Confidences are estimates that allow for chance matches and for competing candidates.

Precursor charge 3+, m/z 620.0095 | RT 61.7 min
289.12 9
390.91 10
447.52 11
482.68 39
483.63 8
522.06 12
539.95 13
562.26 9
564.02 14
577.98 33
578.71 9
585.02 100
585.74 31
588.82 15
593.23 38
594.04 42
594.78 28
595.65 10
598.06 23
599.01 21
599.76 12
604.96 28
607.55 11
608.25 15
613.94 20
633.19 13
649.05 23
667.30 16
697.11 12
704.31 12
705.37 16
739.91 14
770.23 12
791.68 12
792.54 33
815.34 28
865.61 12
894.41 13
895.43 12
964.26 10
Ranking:
* [+57.0215]-RQLVLLNPYAALC[+57.0215]NR (likely, 70%)
* anything else (long shot, 30%)
Observed mass: 1857.007 Da
Identified fragments:
* 482.68 = y8++
* 577.98 = b9++
* 649.05 = b11++
* 667.30 = b5
* 705.37 = b12++
* 539.95 = y9++
* 894.41 = b7
* 633.19 = y5
* 704.31 = y6
* 964.26 = y8
* 390.91 = b6++
* 562.26 = y4
* 289.12 = y2

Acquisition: Experimental condition: material: liver. Digestion: trypsin. The fragments were produced by CID. The fragment scans are low resolution (about ±0.5 m/z).